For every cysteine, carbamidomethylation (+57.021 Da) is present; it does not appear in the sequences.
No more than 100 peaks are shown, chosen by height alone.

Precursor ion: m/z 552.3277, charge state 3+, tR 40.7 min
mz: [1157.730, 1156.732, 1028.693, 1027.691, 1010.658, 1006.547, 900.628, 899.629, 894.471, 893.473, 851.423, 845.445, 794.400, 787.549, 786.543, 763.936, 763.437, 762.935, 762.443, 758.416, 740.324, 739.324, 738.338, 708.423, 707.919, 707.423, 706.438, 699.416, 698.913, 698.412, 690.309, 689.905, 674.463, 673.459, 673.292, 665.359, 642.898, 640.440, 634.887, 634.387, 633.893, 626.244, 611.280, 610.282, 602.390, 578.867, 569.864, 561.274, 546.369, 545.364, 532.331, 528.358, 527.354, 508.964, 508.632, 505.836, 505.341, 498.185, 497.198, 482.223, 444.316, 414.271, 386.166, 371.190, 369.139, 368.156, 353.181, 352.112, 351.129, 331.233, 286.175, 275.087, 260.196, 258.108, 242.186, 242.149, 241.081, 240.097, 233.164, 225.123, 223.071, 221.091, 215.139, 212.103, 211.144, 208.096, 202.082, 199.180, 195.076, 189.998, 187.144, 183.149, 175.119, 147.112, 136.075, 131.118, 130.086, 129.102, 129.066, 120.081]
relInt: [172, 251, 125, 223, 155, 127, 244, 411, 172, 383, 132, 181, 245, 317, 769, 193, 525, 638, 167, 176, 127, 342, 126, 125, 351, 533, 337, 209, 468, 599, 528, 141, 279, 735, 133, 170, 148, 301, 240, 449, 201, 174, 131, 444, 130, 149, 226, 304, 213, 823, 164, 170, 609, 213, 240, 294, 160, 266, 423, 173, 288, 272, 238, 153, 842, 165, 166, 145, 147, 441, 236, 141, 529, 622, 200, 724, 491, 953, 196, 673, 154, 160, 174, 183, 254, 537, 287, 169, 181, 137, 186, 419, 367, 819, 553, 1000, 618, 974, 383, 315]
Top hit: EEQLQQILKRKNK
Match probability: 0.90
Modifications: none
Molecular formula: C71H127N23O22
Mass error: +5.2 ppm
Source protein: CDK-activating kinase assembly factor MAT1 (MNAT1, P51948)
Residues: 168-180
Measured neutral mass: 1653.961 Da
Stretches of unproven order: E1-Q5, R10-N12
Fragment assignments: 130.086 [y1-17] | 147.112 [y1] | 505.836 [y8-17^2+] | 545.364 [y4] | 546.369 [y4 isotope] | 569.864 [y9-17^2+] | 673.459 [y5] | 674.463 [y5 isotope] | 786.543 [y6] | 787.549 [y6 isotope] | 899.629 [y7] | 900.628 [y7 isotope] | 1010.658 [y8-17] | 1027.691 [y8] | 1028.693 [y8 isotope]

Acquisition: The sample was obtained from Homo sapiens. Digestion was done with trypsin. Note that fragmentation was by HCD.